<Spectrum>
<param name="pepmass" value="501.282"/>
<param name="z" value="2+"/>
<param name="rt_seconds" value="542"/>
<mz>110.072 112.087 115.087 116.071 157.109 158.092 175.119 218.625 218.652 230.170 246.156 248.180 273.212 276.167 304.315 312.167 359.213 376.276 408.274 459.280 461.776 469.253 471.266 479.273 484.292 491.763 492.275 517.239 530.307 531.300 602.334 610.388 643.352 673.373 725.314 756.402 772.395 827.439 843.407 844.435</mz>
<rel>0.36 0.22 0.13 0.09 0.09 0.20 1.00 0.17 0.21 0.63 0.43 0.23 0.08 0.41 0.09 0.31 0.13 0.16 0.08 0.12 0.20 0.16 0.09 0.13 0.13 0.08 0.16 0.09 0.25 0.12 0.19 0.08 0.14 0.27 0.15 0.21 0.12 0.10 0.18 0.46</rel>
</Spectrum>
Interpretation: [+229.1629]-ETAAAPGR
How sure: 0.95
Modified residues: a TMT 6/10/11-plex tag on the N-terminus
Formula: C39[13C]4H73N12[15N]O14
Calculated mass: 1000.5504 Da
Cleavages seen: 5 of 7
Organism: Rattus norvegicus
Stretches of unproven order: T2-A3, P6-G7
Fragment ions: y1 at 175.119 | y5 at 471.266 | y7 at 643.352 | b1 at 359.213 | b3 at 531.300 | b4 at 602.334 | b5 at 673.373 | b7 at 827.439 | y1-H2O at 157.109 | y1-NH3 at 158.092 | y3-NH3 at 312.167 | prec-H2O++ at 492.275 | imm R-NH3 at 112.087 | cleaved tag at 230.170

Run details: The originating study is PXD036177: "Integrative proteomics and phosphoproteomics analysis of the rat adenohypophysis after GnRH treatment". Species sampled: Rattus norvegicus. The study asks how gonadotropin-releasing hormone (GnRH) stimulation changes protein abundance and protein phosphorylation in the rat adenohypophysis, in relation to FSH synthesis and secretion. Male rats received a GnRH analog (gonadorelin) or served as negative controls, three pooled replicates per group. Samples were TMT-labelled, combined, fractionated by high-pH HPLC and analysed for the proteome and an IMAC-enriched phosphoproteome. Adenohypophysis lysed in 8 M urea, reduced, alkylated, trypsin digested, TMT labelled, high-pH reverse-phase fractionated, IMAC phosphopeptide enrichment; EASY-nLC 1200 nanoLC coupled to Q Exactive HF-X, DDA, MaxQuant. Recorded for this sample: material: adenohypophysis; multiplexed conditions: negative control and GnRH (gonadorelin) treated. Digestion of the proteins employed trypsin. Tandem mass spectra were obtained by HCD.